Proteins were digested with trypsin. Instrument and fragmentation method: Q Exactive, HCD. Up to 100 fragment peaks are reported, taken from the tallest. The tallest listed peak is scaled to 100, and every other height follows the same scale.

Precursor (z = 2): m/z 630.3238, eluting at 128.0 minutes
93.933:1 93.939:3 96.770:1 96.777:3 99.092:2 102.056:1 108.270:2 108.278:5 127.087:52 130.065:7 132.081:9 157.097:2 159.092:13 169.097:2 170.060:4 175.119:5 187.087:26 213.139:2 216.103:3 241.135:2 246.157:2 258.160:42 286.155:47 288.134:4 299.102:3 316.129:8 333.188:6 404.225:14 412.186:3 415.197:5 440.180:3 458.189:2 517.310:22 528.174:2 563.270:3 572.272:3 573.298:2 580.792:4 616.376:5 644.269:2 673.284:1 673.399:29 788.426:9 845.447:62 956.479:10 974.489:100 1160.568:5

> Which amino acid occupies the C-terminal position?
R, arginine.

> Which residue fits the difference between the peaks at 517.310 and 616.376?
Observed 99.066, residue mass 99.068, matched to valine (V).

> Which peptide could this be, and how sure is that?
VWEGDGVIASAR [confident]

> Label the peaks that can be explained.
102.056 immonium E, 157.097 GV internal, 159.092 immonium W, 175.119 y1, 246.157 y2, 258.160 a2, 286.155 b2, 288.134 WE-CO internal, 316.129 WE internal, 333.188 y3, 404.225 y4, 415.197 b3, 517.310 y5, 572.272 y11-NH3++, 580.792 y11++, 616.376 y6, 644.269 b6, 673.399 y7, 788.426 y8, 845.447 y9, 956.479 y10-H2O, 974.489 y10, 1160.568 y11

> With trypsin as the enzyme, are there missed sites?
None present.

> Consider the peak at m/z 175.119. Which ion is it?
Peak m/z 175.119 -> y1: the last residue (R), charge 1+.

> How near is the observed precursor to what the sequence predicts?
Taking 630.3226 as the calculated m/z, the error equals +1.9 ppm.

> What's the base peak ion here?
Peak m/z 974.489 -> y10: the last 10 residues (EGDGVIASAR), charge 1+.